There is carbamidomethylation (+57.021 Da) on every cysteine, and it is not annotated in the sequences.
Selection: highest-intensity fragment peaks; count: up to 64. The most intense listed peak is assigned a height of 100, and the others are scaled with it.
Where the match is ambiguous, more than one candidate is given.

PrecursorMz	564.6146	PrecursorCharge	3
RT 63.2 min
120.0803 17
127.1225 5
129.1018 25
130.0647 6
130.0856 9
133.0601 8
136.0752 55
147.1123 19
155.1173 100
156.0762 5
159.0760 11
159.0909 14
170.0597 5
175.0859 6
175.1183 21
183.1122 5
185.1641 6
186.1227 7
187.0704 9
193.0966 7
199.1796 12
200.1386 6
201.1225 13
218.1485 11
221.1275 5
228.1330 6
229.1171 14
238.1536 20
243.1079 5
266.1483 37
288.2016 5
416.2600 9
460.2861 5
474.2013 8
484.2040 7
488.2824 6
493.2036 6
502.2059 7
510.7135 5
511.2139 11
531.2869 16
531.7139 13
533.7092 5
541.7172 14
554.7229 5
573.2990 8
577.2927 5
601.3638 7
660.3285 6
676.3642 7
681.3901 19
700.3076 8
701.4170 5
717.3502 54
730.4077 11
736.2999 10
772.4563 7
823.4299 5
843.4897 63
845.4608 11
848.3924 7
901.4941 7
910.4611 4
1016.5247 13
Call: KPLNIDYMGEDQLR
Estimated probability: 0.99
PTMs: none
Calculated monoisotopic mass: 1690.8349 Da
Precursor mass error: -7.6 ppm
Cleavages seen: 8 of 13
Organism: Mus musculus
Neutral mass: 1690.822 Da
Residues whose order the peaks leave open: K1-D6
Ion assignments: immonium Y = 136.0752; y6 = 717.3502; y4(2+) = 266.1483; y1 = 175.1183; b6 = 681.3901; y4 = 531.2869; y3 = 416.2600; y7 = 848.3924; y5 = 660.3285; y2 = 288.2016

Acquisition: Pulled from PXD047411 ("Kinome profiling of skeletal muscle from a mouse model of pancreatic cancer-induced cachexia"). Sampled organism(s): Mus musculus. The sample: strain: C57BL/6J; material: quadriceps muscle; extract: multiplexed kinase inhibitor bead enrichment. The peptides come from proteins digested with trypsin. The spectra come from Q Exactive HF, and fragmentation was by HCD.